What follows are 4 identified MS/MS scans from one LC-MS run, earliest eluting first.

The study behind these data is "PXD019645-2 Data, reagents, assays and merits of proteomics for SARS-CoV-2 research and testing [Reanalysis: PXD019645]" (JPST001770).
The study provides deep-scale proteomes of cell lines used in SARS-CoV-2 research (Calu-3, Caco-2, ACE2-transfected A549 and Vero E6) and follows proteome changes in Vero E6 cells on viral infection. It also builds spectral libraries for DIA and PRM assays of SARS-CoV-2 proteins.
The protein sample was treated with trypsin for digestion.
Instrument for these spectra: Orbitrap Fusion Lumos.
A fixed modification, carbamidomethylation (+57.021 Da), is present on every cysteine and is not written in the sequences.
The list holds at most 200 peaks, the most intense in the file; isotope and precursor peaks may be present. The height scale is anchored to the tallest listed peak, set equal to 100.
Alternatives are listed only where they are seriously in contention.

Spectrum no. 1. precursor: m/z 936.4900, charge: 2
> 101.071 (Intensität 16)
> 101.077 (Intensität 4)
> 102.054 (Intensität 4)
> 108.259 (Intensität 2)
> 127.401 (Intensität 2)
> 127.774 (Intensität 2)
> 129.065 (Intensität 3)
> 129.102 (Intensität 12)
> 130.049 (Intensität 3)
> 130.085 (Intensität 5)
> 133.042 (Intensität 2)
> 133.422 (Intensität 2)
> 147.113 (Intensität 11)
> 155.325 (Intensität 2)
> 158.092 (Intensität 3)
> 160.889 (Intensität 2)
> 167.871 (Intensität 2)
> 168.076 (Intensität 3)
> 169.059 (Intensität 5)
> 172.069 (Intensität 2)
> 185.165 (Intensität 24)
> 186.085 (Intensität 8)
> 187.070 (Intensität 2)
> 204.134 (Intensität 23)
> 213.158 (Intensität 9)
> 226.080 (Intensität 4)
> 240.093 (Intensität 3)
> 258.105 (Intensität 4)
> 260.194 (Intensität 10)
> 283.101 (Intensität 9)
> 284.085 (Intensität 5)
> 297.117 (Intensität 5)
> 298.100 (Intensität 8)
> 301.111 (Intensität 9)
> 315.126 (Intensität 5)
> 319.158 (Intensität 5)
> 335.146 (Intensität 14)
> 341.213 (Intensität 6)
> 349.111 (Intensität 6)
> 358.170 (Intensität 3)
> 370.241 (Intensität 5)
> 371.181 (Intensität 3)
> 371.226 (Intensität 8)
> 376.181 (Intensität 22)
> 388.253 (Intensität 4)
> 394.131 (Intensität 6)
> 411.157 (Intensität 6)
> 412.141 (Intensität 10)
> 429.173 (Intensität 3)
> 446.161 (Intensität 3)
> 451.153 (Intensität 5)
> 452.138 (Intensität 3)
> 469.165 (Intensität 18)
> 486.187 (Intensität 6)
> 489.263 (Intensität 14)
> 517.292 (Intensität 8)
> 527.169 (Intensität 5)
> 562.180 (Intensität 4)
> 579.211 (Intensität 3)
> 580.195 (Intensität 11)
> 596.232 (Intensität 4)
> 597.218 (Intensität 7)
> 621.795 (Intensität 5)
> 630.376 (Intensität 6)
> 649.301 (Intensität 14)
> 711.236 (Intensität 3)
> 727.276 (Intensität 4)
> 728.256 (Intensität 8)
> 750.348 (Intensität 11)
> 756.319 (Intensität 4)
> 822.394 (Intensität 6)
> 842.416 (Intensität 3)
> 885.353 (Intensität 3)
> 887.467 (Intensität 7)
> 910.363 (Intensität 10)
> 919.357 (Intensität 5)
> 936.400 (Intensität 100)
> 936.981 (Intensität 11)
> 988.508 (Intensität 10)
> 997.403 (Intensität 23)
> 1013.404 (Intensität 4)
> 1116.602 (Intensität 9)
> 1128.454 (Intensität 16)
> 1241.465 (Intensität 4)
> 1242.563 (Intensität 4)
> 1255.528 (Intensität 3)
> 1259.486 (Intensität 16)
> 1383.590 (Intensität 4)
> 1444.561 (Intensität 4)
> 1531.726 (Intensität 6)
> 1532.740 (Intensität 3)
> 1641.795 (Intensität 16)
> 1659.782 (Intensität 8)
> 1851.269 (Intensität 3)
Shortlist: {"LVQGDQDKTEQLEQLK": "99%"}
Share of listed intensity explained: 21%
Fragment ions:
m/z 101.071: imm(Q)
m/z 102.054: imm(E)
m/z 129.102: y1-H2O
m/z 130.085: y1-NH3
m/z 147.113: y1
m/z 185.165: a2
m/z 213.158: b2
m/z 260.194: y2
m/z 341.213: b3
m/z 370.241: y3-H2O
m/z 371.226: y3-NH3
m/z 388.253: y3
m/z 517.292: y4
m/z 621.795: b11^2+
m/z 630.376: y5
m/z 887.467: y7
m/z 1641.795: y14-H2O

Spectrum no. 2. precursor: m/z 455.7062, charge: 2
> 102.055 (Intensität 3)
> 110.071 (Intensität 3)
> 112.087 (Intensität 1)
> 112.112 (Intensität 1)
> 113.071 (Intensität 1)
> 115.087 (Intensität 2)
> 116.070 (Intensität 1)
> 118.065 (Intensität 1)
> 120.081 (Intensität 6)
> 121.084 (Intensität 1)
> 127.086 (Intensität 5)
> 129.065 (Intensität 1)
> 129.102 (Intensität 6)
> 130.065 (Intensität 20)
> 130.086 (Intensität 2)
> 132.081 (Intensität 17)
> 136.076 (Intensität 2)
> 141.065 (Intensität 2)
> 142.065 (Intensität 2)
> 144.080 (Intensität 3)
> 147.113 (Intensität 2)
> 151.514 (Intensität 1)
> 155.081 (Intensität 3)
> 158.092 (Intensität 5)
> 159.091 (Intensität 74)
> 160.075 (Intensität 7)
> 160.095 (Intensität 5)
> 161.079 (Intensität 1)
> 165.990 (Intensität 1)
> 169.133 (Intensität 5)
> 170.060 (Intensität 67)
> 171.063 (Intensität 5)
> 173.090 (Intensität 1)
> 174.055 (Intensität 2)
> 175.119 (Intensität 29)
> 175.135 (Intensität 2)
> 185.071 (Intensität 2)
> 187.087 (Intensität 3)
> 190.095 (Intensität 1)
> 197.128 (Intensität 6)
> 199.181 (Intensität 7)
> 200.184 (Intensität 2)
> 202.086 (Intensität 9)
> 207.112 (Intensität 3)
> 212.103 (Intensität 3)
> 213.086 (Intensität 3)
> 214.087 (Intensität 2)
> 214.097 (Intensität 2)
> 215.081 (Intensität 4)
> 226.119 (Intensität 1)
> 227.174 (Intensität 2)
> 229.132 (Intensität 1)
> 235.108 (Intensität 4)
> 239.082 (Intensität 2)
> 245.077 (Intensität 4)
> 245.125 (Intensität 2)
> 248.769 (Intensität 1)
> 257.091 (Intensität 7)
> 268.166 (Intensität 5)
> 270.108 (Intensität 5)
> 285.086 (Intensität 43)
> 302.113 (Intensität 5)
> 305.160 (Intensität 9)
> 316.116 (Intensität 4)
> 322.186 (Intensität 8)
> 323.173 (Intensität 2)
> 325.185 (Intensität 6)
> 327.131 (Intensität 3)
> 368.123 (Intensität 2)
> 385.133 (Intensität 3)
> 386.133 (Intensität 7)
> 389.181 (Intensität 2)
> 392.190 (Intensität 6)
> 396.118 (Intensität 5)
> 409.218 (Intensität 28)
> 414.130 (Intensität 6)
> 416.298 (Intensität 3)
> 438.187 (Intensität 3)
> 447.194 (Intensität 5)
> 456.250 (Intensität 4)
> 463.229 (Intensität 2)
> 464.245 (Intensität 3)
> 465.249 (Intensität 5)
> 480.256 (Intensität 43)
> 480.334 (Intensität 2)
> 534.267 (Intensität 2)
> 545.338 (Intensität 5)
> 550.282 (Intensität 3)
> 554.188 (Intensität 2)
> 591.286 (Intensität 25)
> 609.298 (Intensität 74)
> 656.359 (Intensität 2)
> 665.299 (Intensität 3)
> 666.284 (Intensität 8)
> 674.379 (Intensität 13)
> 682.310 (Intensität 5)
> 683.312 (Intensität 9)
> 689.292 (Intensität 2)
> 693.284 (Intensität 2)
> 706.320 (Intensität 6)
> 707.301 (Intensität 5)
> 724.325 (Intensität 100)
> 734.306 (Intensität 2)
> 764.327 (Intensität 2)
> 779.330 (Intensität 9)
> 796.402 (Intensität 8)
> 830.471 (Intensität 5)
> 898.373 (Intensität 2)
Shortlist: {"WDEASFR": "99%"}
Share of listed intensity explained: 52%
Fragment ions:
m/z 102.055: imm(E)
m/z 112.087: imm(R-NH3)
m/z 120.081: imm(F)
m/z 121.084: imm(F) iso1
m/z 158.092: y1-NH3
m/z 159.091: imm(W)
m/z 160.095: imm(W) iso1
m/z 175.119: y1
m/z 207.112: SF-CO internal
m/z 235.108: SF internal
m/z 245.077: DE internal
m/z 302.113: b2
m/z 305.160: y2-NH3
m/z 316.116: DEA internal
m/z 322.186: y2
m/z 392.190: y3-NH3
m/z 409.218: y3
m/z 447.194: p-NH3^2+
m/z 463.229: y4-NH3
m/z 480.256: y4
m/z 591.286: y5-H2O
m/z 609.298: y5
m/z 706.320: y6-H2O
m/z 707.301: y6-NH3
m/z 724.325: y6

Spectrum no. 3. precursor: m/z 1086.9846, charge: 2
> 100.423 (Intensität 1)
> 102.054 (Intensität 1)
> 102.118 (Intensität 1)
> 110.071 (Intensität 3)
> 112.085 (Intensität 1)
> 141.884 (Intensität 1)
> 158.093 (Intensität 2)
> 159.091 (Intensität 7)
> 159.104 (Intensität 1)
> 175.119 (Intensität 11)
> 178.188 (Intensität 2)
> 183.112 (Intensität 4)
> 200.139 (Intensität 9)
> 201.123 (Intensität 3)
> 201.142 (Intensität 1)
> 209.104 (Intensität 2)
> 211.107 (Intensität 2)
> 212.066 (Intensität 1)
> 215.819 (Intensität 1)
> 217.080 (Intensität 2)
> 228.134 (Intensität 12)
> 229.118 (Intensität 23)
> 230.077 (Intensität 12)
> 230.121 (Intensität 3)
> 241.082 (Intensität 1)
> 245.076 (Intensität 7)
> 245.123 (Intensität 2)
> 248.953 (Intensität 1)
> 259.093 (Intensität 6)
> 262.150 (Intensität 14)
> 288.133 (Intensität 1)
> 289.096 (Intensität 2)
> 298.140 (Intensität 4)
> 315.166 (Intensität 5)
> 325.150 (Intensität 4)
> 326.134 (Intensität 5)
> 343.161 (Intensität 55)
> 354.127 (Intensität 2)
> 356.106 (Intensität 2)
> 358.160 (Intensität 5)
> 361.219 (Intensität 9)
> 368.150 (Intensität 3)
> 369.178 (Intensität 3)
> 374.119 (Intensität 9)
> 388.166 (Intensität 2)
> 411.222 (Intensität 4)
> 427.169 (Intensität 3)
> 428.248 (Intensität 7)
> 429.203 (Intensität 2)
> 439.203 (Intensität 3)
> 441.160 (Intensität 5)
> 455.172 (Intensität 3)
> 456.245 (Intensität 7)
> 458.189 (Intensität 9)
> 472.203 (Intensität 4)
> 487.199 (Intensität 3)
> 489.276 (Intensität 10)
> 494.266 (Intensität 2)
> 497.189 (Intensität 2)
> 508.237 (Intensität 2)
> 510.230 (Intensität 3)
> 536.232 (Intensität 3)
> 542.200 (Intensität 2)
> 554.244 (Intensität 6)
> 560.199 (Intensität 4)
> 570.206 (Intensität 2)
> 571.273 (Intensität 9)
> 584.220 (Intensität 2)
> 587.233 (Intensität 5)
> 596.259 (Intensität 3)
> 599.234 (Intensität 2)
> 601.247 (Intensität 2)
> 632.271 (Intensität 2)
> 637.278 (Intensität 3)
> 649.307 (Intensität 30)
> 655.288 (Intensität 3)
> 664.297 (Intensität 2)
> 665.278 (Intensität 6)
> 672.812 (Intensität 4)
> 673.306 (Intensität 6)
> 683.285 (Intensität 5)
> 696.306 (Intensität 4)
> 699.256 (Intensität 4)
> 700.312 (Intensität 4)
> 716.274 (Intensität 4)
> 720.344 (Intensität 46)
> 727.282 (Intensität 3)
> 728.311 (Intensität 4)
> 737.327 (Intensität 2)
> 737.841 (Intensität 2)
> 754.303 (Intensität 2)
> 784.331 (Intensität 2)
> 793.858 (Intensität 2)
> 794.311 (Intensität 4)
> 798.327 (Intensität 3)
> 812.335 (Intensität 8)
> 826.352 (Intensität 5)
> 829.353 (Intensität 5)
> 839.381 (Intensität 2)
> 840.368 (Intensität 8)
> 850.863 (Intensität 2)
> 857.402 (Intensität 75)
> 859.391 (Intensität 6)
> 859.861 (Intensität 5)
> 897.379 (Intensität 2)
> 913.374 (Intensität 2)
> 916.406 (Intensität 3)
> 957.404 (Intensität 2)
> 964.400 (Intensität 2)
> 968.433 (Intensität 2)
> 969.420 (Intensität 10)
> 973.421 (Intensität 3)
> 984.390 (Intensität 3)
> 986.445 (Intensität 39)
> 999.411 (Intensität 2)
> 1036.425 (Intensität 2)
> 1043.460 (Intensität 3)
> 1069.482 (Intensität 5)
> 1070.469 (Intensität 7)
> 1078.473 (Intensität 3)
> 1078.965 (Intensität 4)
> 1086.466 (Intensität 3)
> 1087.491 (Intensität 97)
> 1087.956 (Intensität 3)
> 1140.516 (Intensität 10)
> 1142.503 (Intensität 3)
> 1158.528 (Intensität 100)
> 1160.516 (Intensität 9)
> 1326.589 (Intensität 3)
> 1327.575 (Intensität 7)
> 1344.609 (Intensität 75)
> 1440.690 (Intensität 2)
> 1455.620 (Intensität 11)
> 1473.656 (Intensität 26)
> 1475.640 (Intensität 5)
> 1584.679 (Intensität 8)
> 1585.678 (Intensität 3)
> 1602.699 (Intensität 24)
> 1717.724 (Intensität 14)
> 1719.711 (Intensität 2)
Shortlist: {"LDNLDEEWATEHACQVSR": "99%"}
Share of listed intensity explained: 72%
Fragment ions:
m/z 102.054: imm(E)
m/z 110.071: imm(H)
m/z 112.085: imm(R-NH3)
m/z 158.093: y1-NH3
m/z 159.091: imm(W)
m/z 175.119: y1
m/z 200.139: NL-CO internal
m/z 201.123: a2
m/z 201.142: NL-CO internal iso1
m/z 209.104: HA internal
m/z 211.107: b2-H2O
m/z 217.080: DE-CO internal
m/z 228.134: NL internal
m/z 229.118: b2
m/z 230.077: DN internal
m/z 230.121: b2 iso1
m/z 241.082: EE-H2O internal
m/z 245.076: DE internal
m/z 245.123: y2-NH3
m/z 259.093: EE internal
m/z 262.150: y2
m/z 289.096: CQ internal
m/z 315.166: a3
m/z 325.150: b3-H2O
m/z 326.134: b3-NH3
m/z 343.161: b3
m/z 356.106: DEE-H2O internal
m/z 358.160: LDE internal
m/z 361.219: y3
m/z 374.119: DEE internal
m/z 388.166: CQV internal
m/z 428.248: a4
m/z 456.245: b4
m/z 458.189: DNLD internal
m/z 472.203: NLDE internal
m/z 487.199: LDEE internal
m/z 489.276: y4
m/z 497.189: HACQ internal
m/z 554.244: b5-NH3
m/z 560.199: DEEW internal
m/z 571.273: b5
m/z 649.307: y5
m/z 664.297: y11-NH3^2+
m/z 672.812: y11^2+
m/z 683.285: b6-NH3
m/z 700.312: b6
m/z 720.344: y6
m/z 737.327: y12^2+
m/z 812.335: b7-NH3
m/z 829.353: b7
m/z 857.402: y7
m/z 968.433: y8-H2O
m/z 969.420: y8-NH3
m/z 986.445: y8
m/z 1069.482: y9-H2O
m/z 1070.469: y9-NH3
m/z 1078.473: p-NH3^2+
m/z 1078.965: p-NH3^2+ iso1
m/z 1140.516: y10-H2O
m/z 1158.528: y10
m/z 1326.589: y11-H2O
m/z 1327.575: y11-NH3
m/z 1344.609: y11
m/z 1473.656: y12
m/z 1584.679: y13-H2O
m/z 1585.678: y13-H2O iso1
m/z 1602.699: y13
m/z 1717.724: y14

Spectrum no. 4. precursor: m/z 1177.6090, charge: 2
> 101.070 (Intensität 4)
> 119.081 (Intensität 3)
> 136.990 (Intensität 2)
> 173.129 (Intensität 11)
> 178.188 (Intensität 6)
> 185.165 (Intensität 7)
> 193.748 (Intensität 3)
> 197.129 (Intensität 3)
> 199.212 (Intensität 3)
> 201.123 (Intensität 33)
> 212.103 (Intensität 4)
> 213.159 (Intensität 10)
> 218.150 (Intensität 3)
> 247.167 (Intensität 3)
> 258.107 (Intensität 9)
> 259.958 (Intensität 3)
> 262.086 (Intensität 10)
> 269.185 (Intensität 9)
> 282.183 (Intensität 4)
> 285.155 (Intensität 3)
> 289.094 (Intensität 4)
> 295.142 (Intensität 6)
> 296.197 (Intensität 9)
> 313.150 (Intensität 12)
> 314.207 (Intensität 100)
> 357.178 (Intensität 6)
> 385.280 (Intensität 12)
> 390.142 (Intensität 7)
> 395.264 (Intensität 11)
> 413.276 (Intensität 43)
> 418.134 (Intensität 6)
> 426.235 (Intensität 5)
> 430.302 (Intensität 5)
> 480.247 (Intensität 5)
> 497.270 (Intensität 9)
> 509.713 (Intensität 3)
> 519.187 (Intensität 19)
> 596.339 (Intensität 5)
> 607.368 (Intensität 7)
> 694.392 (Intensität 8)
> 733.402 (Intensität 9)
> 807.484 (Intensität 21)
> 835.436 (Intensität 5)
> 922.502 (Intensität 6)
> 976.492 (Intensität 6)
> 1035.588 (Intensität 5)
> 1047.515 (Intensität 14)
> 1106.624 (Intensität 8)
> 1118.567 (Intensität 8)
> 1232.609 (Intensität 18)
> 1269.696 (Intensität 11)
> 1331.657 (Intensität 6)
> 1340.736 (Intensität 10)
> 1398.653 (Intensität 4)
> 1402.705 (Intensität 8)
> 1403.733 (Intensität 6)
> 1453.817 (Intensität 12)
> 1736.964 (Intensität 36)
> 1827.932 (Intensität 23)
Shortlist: {"TCQEVPSVLAYALDISPVVHR": "99%"}
Share of listed intensity explained: 30%
Fragment ions:
m/z 101.070: imm(Q)
m/z 262.086: b2
m/z 296.197: PVV internal
m/z 357.178: QEV internal
m/z 390.142: b3
m/z 519.187: b4
m/z 607.368: y5
m/z 694.392: y6
m/z 807.484: y7
m/z 922.502: y8
m/z 1035.588: y9
m/z 1106.624: y10
m/z 1118.567: y20-NH3^2+
m/z 1269.696: y11
m/z 1340.736: y12
m/z 1453.817: y13
m/z 1736.964: y16